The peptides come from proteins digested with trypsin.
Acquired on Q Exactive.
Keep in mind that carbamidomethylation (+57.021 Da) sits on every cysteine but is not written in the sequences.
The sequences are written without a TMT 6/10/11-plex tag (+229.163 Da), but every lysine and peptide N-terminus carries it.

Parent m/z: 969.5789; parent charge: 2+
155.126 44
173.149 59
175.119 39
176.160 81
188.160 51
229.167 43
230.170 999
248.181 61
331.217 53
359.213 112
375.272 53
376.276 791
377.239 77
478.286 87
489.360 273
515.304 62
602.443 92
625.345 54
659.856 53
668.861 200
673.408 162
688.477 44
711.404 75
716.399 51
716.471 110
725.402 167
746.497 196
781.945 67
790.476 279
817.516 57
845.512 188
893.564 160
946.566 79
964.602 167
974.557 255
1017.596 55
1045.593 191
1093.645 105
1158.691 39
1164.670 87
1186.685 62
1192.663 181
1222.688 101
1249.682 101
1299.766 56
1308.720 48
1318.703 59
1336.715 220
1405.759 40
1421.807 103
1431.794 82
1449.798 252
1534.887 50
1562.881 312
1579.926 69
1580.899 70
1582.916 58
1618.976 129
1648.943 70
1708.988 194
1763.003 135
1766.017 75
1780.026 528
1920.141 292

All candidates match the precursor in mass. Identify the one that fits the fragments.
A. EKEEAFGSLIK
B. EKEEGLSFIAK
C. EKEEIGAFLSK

It is A, EKEEAFGSLIK. b and y ions that find a matching peak: 23 for A, 12 for B and 12 for C.

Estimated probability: 0.99
What each peak is:
230.170  cleaved tag
331.217  a1
359.213  b1
376.276  y1
489.360  y2
602.443  y3
625.345  b7++
659.856  b8-H2O++
668.861  b8++
688.477  a2
716.399  b9-H2O++
716.471  b2
725.402  b9++
746.497  y5
781.945  b10++
790.476  y10++
817.516  a3
845.512  b3
893.564  y6
946.566  a4
964.602  y7
974.557  b4
1017.596  a5
1045.593  b5
1093.645  y8
1164.670  a6
1192.663  b6
1222.688  y9
1249.682  b7
1308.720  a8
1318.703  b8-H2O
1336.715  b8
1421.807  a9
1431.794  b9-H2O
1449.798  b9
1534.887  a10
1562.881  b10